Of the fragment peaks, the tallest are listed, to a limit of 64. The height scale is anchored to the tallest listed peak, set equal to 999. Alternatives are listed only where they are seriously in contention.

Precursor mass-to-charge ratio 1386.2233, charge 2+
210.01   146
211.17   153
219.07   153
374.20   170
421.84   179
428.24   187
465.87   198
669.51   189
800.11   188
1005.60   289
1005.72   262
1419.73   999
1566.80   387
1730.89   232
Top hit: EIPVFLTEIYFPISELTTSTSQQK
Est. probability: 60%
Alternative assignments: none of these (40%)
Measured neutral mass: 2770.432 Da
Annotation:
1419.73  y_13+
1566.80  y_14+

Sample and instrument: The sample comes from Saccharomyces cerevisiae. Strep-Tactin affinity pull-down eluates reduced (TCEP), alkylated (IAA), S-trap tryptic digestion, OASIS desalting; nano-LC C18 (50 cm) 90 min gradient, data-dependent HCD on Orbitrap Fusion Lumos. Recorded for this sample: material: affinity pull-down eluate. Digested with trypsin. The mass spectrometer was Orbitrap Fusion Lumos. Peaks come from MaxQuant's processed lists, in which most multiply charged fragments are given as 1+.